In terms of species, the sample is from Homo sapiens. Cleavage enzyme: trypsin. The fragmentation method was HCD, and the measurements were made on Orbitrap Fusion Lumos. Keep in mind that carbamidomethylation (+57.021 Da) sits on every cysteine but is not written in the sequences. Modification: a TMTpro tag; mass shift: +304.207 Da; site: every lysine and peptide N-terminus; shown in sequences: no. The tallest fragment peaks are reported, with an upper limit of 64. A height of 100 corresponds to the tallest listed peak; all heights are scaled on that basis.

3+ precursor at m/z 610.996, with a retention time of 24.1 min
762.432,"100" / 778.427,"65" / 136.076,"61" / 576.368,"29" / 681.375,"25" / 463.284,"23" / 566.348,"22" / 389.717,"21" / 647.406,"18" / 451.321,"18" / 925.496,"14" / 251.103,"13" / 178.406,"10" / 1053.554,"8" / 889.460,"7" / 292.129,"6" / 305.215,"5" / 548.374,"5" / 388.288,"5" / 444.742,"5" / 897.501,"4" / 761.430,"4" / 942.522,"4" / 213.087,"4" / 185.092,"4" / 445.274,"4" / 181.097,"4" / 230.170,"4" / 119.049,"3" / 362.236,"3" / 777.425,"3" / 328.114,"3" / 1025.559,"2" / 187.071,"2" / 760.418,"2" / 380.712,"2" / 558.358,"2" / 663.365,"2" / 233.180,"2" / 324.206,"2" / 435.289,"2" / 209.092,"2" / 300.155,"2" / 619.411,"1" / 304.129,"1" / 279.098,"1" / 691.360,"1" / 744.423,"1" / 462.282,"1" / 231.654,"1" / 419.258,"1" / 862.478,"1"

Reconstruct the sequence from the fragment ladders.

Since the precursor at m/z 610.996 has charge 3+, its neutral mass is 1829.966 Da.

The y series goes from the C-terminus, and its starting value is water plus a proton (19.018):
y1 451.321: +432.303 = K(+304.21)
y2 566.348: +115.027 = D
y3 681.375: +115.027 = D
y4 778.427: +97.052 = P
Delta mass, final y ion to intact peptide (MH+): 1052.55 = a gap, not read here

Starting from a proton (1.007), the b series reads from the N-terminus:
b1 362.236: +361.229 = G with the terminal +304.21
b2 463.284: +101.048 = T
b3 576.368: +113.084 = L/I
b4 647.406: +71.038 = A
b5 762.432: +115.026 = D
b6 925.496: +163.064 = Y
b7 1053.554: +128.058 = Q

The peptide GTIADYQPDDK is the match, with a theoretical mass of 1829.966 Da. These steps cannot tell L from I.

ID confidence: very strong, 99%
What each peak is: 451.321 [y1] | 566.348 [y2] | 681.375 [y3] | 778.427 [y4] | 389.717 [y4^2] | 362.236 [b1] | 463.284 [b2] | 576.368 [b3] | 647.406 [b4] | 762.432 [b5] | 925.496 [b6] | 1053.554 [b7] | 663.365 [y3-18] | 760.418 [y4-18] | 380.712 [y4-18^2] | 889.460 [y5-17] | 444.742 [y5-18^2] | 445.274 [b2-18] | 558.358 [b3-18] | 744.423 [b5-18] | 435.289 [a2] | 548.374 [a3] | 619.411 [a4] | 897.501 [a6] | 1025.559 [a7] | 185.092 [internal PD-28] | 187.071 [internal AD] | 213.087 [internal PD] | 251.103 [internal DY-28] | 279.098 [internal DY] | 292.129 [internal YQ] | 300.155 [internal IAD] | 328.114 [internal PDD] | 136.076 [immonium Y] | 305.215 [intact tag]